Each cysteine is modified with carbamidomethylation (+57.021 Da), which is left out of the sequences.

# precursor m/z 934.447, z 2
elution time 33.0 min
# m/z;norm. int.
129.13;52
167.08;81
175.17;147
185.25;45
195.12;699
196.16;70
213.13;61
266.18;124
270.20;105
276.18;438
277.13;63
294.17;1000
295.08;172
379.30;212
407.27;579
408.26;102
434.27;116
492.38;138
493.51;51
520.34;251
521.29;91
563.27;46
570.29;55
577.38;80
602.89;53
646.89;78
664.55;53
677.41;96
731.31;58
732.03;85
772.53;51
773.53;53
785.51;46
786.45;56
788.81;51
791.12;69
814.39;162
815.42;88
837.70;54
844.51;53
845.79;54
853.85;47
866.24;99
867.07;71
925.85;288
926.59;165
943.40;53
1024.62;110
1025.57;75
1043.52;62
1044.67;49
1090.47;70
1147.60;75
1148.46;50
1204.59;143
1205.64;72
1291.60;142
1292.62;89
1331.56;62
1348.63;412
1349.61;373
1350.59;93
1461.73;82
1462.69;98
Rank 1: HGVILGSGGFEHNEQMR - 99%
Mods: none
Elemental formula: C79H122N26O25S
Calculated monoisotopic mass: 1866.8795 Da
Share of listed intensity explained: 73%
Backbone bonds with an ion: 15 of 16
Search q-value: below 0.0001
Protein's organism: Mycolicibacterium smegmatis
Precursor neutral mass: 1866.879 Da
Fragment ions:
y1: 175.17
y3: 434.27
y4: 563.27
y5: 677.41
y6: 814.39
y7: 943.40
y8: 1090.47
y9: 1147.60
y10: 1204.59
y10++: 602.89
y11: 1291.60
y12: 1348.63
y13: 1461.73
y13++: 731.31
y15++: 837.70
y16++: 866.24
b2: 195.12
b3: 294.17
b4: 407.27
b5: 520.34
b6: 577.38
b7: 664.55
y12-NH3: 1331.56
b3-H2O: 276.18
a2: 167.08
a3: 266.18
a4: 379.30
a5: 492.38
b4 13C: 408.26
b5 13C: 521.29
y6 13C: 815.42
y9 13C: 1148.46
y10 13C: 1205.64
y11 13C: 1292.62
y12 13C: 1349.61

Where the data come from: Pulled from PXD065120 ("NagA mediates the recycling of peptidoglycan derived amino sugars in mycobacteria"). Source organism: Mycolicibacterium smegmatis. Experimental condition: material: whole cells; medium: Middlebrook 7H9; time: mid-exponential phase (OD600 0.8); genotype: wild type. Protein digestion was performed with trypsin. Spectrometer: Orbitrap Fusion. Fragment tolerance: 0.5 m/z.